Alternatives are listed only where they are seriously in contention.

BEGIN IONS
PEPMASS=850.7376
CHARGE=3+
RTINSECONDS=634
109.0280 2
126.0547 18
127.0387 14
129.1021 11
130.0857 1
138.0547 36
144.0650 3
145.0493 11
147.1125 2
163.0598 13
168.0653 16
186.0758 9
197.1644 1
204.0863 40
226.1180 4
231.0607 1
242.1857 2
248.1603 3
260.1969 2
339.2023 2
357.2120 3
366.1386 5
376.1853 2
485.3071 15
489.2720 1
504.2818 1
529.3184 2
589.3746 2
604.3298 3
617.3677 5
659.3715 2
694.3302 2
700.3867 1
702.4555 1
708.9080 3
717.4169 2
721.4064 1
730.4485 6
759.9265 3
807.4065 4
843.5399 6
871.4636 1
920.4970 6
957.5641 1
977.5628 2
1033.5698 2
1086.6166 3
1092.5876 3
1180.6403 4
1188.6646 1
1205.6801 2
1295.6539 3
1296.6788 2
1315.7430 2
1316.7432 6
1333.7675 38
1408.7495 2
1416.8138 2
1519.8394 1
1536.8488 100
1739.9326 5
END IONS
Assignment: KLDFIILN[+1216.4229]ETK (0.90)
Modifications: an N-glycan of composition HexNAc2Hex5 on N8
Calculated mass: 2549.1882 Da
Precursor mass error: +1.1 ppm
Bonds covered: 10 of 10
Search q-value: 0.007
Residues whose order the peaks leave open: none
Peak labels: 129.1021 = y1-H2O; 130.0857 = y1-NH3; 138.0547 = oxonium HexNAc fragment; 144.0650 = oxonium HexNAc fragment; 147.1125 = y1; 168.0653 = oxonium HexNAc-2H2O; 186.0758 = oxonium HexNAc-H2O; 204.0863 = oxonium HexNAc; 242.1857 = b2; 248.1603 = y2; 339.2023 = b3-H2O; 357.2120 = b3; 366.1386 = oxonium HexHexNAc; 376.1853 = int. LDF; 489.2720 = int. LDFI; 504.2818 = b4; 604.3298 = y5; 617.3677 = b5; 700.3867 = y6-NH3; 702.4555 = a6; 717.4169 = y6; 730.4485 = b6; 843.5399 = b7; 957.5641 = b8; 977.5628 = y8; 1086.6166 = b9; 1092.5876 = y9; 1188.6646 = y10-NH3; 1205.6801 = y10; 1333.7675 = Y0; 1536.8488 = Y1; 1739.9326 = Y2

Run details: Enzyme: trypsin. MS instrument: Orbitrap Fusion Lumos.